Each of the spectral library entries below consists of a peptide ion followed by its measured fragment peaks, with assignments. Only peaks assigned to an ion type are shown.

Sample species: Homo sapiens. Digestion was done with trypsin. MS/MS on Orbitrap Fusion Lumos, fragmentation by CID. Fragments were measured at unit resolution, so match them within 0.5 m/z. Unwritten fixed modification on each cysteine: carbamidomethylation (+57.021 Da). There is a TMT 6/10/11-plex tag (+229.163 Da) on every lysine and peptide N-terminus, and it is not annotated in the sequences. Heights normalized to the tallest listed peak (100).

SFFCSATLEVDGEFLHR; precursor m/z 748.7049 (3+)
312.21	16	y2
379.95	30	y6(2+)
425.30	17	y3
437.43	12	y7(2+)
464.29	17	b2
486.92	16	y8(2+)
542.53	11	y9-18(2+)
551.64	13	y9(2+)
563.50	94	b8-18(2+)
572.43	49	y4
573.36	18	y4+i
608.02	21	y10(2+)
611.37	23	b3
612.43	9	b3+i
628.08	33	b9-18(2+)
637.13	32	b9(2+)
658.30	13	y11(2+)
677.66	8	b10-18(2+)
758.50	52	y6
759.44	31	y6+i
771.48	27	b4
837.02	7	b13(2+)
840.49	9	b5-18
856.45	7	y7-17
858.56	20	b5
859.51	11	b5+i
873.51	100	y7
874.46	69	y7+i
929.57	38	b6
972.62	68	y8
973.55	52	y8+i
1012.57	44	b7-18
1013.52	35	b7-18+i
1030.60	38	b7
1084.60	8	y9-17
1101.63	54	y9
1143.60	15	b8
1214.73	12	y10
1272.67	22	b9
1486.79	9	b11
Estimated probability: 99%

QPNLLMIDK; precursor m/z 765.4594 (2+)
330.26	12	a1
358.24	41	b1
376.31	44	y1
377.19	2	y1+i
491.39	9	y2
569.40	5	b3
586.96	2	y8(2+)
604.43	13	y3
682.52	11	b4
735.49	17	y4
736.36	3	y4+i
756.80	24	p-18(2+)
795.59	14	b5
848.59	14	y5
926.63	14	b6
943.72	4	y6-18
961.70	7	y6
1039.66	9	b7
1075.77	2	y7
1137.65	3	b8-17
1154.71	48	b8
1172.79	100	y8
1173.75	8	y8+i
Estimated probability: 99%

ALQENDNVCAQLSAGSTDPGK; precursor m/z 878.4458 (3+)
376.28	16	y1
530.40	92	y3
531.39	19	y3+i
645.38	28	y4
646.37	7	y4+i
737.19	14	b11(2+)
746.47	11	y5
747.40	5	y5+i
793.83	100	b12(2+)
833.50	11	y6
837.21	15	b13(2+)
863.38	9	b14-18(2+)
890.53	14	y7
900.84	9	b15(2+)
944.75	14	b16(2+)
961.62	5	y8
985.91	11	b17-18(2+)
1046.46	5	y18(2+)
1048.70	13	y9
1049.63	6	y9+i
1052.95	54	b18(2+)
1096.58	4	b8-17
1113.59	20	b8
1114.63	15	b8+i
1344.71	6	b10
1345.79	5	b10+i
1472.73	6	b11
1473.86	6	b11+i
1585.86	4	b12
Estimated probability: 99%

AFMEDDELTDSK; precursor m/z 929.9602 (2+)
301.23	7	b1
376.34	8	y1
420.30	4	a2
448.29	13	b2
463.34	71	y2
464.30	1	y2+i
551.41	4	a3
578.40	7	y3
579.42	10	b3
679.41	11	y4
708.43	16	b4
792.57	18	y5
823.47	55	b5
824.52	4	b5+i
903.56	20	y6-18
921.32	32	p-18(2+)
938.54	36	b6
939.51	2	b6+i
1036.61	41	y7
1037.55	3	y7+i
1067.60	21	b7
1068.61	2	b7+i
1133.73	2	y8-18
1151.65	19	y8
1180.61	17	b8
1262.64	5	y9-18
1280.67	14	y9
1378.75	6	b10-18
1396.71	100	b10
1397.72	9	b10+i
1411.74	16	y10
1412.76	2	y10+i
1483.73	6	b11
1558.77	19	y11
1559.69	2	y11+i
Estimated probability: 99%